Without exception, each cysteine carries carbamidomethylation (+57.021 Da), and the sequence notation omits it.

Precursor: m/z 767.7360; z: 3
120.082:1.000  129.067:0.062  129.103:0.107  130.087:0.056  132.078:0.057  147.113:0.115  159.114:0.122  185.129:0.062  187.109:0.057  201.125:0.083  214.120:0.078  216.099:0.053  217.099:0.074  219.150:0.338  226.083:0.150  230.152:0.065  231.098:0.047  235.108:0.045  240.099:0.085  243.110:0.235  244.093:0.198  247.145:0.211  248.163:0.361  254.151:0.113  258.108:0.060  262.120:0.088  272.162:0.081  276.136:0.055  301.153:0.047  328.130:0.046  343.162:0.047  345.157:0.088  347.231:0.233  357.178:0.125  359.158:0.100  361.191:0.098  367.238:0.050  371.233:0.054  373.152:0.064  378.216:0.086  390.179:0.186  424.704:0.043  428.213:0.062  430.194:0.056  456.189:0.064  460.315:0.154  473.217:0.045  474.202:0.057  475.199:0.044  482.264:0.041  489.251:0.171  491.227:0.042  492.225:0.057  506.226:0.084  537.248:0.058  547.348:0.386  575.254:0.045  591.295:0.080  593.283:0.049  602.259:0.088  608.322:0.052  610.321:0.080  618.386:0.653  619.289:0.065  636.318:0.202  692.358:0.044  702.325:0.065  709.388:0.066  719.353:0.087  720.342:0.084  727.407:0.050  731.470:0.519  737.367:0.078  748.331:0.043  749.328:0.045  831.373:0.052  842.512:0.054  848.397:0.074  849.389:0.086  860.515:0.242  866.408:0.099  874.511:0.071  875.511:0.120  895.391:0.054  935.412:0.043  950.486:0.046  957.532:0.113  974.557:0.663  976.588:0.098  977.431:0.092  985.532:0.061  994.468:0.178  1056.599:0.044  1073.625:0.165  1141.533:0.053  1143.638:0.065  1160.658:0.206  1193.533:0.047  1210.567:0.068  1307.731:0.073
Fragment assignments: [(147.113, "y1"), (248.163, "y2"), (347.231, "y3"), (460.315, "y4"), (547.348, "y5"), (618.386, "y6"), (731.470, "y7"), (860.515, "y8"), (974.557, "y9"), (1073.625, "y10"), (1160.658, "y11"), (1307.731, "y12"), (247.145, "b2"), (361.191, "b3"), (489.251, "b4"), (636.318, "b5"), (737.367, "b6"), (866.408, "b7"), (994.468, "b8"), (1141.533, "b9"), (129.103, "y1-H2O"), (130.087, "y1-NH3"), (230.152, "y2-H2O"), (957.532, "y9-NH3"), (1056.599, "y10-NH3"), (1143.638, "y11-NH3"), (709.388, "y13-H2O 2+"), (619.289, "b5-NH3"), (719.353, "b6-H2O"), (720.342, "b6-NH3"), (848.397, "b7-H2O"), (849.389, "b7-NH3"), (1210.567, "b10-H2O"), (219.150, "a2"), (608.322, "a5"), (159.114, "int SV-CO"), (185.129, "int LA"), (187.109, "int SV"), (201.125, "int SL"), (214.120, "int VN"), (216.099, "int NE-CO"), (217.099, "int FS-H2O"), (226.083, "int NE-H2O"), (231.098, "int TE"), (235.108, "int FS"), (240.099, "int EQ-H2O"), (243.110, "int NQ"), (244.093, "int NE"), (254.151, "int LAS-H2O"), (258.108, "int EQ"), (262.120, "int FN"), (272.162, "int LAS"), (276.136, "int QF"), (301.153, "int SVN"), (343.162, "int VNE"), (357.178, "int NEL"), (359.158, "int TEQ"), (371.233, "int ASLV"), (390.179, "int FNQ"), (428.213, "int NELA"), (430.194, "int SVNE"), (491.227, "int NQFT"), (506.226, "int QFTE"), (537.248, "int FNQF"), (120.082, "immonium F")]
Shortlist:
1. VFNQFTEQFSVNELASLVTK [firm, 99%]
Theoretical neutral mass: 2300.1689 Da
Measured neutral mass: 2300.186 Da
Order not fixed by the main ion series: V1-F2

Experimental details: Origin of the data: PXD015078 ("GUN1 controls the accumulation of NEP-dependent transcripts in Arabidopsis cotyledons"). Sample origin: Arabidopsis thaliana. The sample: strain: Col-0; genotype: wild type; material: seedlings (cotyledons); treatment: none (no lincomycin); time: 6 days after sowing; extract: soluble protein fraction. Protease for the digest: trypsin. Data were collected on Q Exactive.